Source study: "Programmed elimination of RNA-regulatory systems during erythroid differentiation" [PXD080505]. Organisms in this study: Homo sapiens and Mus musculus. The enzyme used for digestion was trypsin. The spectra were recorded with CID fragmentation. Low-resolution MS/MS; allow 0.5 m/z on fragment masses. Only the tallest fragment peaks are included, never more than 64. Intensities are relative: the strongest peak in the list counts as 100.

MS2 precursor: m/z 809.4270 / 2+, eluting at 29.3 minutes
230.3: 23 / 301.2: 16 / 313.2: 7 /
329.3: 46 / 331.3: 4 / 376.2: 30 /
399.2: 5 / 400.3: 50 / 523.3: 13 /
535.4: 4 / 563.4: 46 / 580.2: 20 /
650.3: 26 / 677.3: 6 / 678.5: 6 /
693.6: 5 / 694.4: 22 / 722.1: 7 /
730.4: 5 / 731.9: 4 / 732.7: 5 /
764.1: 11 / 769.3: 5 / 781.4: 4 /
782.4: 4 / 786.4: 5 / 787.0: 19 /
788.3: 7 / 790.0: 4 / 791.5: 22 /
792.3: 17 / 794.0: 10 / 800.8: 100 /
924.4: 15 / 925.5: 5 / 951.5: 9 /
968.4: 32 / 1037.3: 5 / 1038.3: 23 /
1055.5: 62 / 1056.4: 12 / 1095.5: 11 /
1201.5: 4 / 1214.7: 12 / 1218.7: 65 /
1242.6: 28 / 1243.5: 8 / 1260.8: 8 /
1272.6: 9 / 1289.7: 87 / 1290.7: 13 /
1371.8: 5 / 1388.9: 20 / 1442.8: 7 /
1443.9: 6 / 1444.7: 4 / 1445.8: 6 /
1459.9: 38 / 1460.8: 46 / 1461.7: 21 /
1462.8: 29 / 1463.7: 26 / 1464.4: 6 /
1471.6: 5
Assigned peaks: 301.2 is a1; 329.3 is b1; 376.2 is y1; 400.3 is b2; 523.3 is y2; 535.4 is a3; 563.4 is b3; 580.2 is y3; 650.3 is b4; 677.3 is y4-NH3; 694.4 is y4; 782.4 is a5; 791.5 is y5-NH3; 800.8 is precursor-H2O++; 924.4 is b6; 925.5 is b6 M+1; 951.5 is y6-NH3; 968.4 is y6; 1038.3 is b7; 1055.5 is y7; 1056.4 is y7 M+1; 1095.5 is b8; 1201.5 is y8-NH3; 1218.7 is y8; 1242.6 is b9; 1243.5 is b9 M+1; 1272.6 is y9-NH3; 1289.7 is y9; 1290.7 is y9 M+1
Call: (tmt)-VAYSC(cam)NNGFK(tmt), 99%
Mods: a TMT 6/10/11-plex tag on the N-terminus, carbamidomethylation on C5 and a TMT 6/10/11-plex tag on K10; Precursor error: +0.5 ppm; Explained intensity: 67%; Stretches of unproven order: C5-N6